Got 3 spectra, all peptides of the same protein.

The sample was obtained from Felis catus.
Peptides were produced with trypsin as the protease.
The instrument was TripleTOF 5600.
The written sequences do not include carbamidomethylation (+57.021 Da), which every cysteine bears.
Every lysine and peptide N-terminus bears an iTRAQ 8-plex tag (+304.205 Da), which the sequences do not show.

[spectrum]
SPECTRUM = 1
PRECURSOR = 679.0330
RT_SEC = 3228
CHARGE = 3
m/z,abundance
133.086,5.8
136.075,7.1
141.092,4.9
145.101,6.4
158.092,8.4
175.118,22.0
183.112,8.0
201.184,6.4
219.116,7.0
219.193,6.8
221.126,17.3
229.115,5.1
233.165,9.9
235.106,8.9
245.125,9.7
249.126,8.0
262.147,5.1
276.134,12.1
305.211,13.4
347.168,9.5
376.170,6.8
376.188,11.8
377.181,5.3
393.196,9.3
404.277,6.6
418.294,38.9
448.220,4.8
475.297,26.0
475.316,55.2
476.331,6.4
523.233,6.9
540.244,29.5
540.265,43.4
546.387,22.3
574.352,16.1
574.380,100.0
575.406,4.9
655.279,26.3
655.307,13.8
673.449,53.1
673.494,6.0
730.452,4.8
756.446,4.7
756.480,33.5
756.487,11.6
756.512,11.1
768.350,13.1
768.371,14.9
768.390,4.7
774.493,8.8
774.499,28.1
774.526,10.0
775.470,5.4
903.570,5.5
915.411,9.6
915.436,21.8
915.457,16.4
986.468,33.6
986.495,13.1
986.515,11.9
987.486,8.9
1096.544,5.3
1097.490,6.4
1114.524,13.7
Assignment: LGVVTFQAFIDFMSR (99%)
What each peak is: y1-NH3 158.092; y1 175.118; y2-NH3 245.125; y2 262.147; int. FQ 276.134; intact tag 305.211; int. FQA 347.168; y3-NH3 376.170; int. FID 376.188; int. TFQ 377.181; y3 393.196; b1 418.294; int. TFQA 448.220; b2 475.316; y4-NH3 523.233; y4 540.265; a3 546.387; b3 574.380; y5 655.279; b4 673.449; b5-H2O 756.487; y6 768.371; b5 774.499; b6-H2O 903.570; y7 915.436; y8 986.468; y9-H2O 1096.544; y9-NH3 1097.490; y9 1114.524

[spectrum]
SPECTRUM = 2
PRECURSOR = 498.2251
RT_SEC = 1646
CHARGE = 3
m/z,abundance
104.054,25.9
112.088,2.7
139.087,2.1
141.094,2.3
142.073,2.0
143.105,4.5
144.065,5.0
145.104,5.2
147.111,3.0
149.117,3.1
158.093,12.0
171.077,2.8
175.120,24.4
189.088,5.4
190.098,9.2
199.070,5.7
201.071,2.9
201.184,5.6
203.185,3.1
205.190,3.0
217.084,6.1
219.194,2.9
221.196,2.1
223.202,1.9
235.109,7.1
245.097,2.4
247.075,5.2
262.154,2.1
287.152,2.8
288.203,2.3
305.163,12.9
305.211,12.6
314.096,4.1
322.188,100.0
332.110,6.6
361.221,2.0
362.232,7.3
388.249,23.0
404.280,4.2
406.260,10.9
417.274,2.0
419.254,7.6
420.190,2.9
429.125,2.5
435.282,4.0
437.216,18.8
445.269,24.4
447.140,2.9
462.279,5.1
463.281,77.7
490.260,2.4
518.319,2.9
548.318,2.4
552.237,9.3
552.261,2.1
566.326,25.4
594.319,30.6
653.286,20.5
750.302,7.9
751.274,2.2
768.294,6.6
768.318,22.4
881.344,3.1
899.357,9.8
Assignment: TGMMDTDDFR (99%)
What each peak is: immonium M 104.054; immonium R-NH3 112.088; y1-NH3 158.093; y1 175.120; int. DT-CO 189.088; int. DT-H2O 199.070; int. DT 217.084; int. MD 247.075; y2-NH3 305.163; intact tag 305.211; int. DTD-H2O 314.096; y2 322.188; int. DTD 332.110; b1 406.260; y3-NH3 420.190; a2 435.282; y3 437.216; b2-H2O 445.269; b2 463.281; y4 552.237; a3 566.326; b3 594.319; y5 653.286; y6-H2O 750.302; y6 768.318; y7-H2O 881.344; y7 899.357

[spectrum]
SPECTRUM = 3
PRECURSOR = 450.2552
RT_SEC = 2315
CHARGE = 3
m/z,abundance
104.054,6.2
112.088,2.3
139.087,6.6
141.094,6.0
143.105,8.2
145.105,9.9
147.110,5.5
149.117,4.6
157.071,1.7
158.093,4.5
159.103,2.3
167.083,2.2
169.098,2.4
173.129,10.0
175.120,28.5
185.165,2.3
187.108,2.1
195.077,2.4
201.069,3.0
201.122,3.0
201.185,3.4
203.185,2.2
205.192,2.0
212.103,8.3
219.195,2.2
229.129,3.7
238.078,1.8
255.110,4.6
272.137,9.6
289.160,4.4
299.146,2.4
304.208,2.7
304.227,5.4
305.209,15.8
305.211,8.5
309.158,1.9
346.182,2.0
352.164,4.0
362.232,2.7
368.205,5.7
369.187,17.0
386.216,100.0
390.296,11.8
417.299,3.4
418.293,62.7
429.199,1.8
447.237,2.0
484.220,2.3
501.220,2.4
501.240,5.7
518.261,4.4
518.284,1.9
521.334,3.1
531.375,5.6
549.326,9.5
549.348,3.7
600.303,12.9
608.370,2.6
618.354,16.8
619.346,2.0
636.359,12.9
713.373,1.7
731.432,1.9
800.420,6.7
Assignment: IMSIVDPNR (99%)
What each peak is: immonium M 104.054; immonium R-NH3 112.088; y1-NH3 158.093; int. SI-CO 173.129; y1 175.120; int. SI 201.122; int. PN 212.103; y2-NH3 272.137; y2 289.160; intact tag 305.211; y3-H2O 368.205; y3-NH3 369.187; y3 386.216; a1 390.296; b1 418.293; y4-NH3 484.220; y4 501.240; a2 521.334; b2 549.348; y5 600.303; a3 608.370; b3-H2O 618.354; b3 636.359; b4-H2O 731.432; y7 800.420

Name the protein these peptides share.
Actinin alpha 1 (ACTN1, A0ABI8ADT8).

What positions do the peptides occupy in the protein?
TGMMDTDDFR (799-808), IMSIVDPNR (826-834), LGVVTFQAFIDFMSR (835-849).

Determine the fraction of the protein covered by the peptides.
The peptides cover 34 of the 923 residues, i.e. 4%.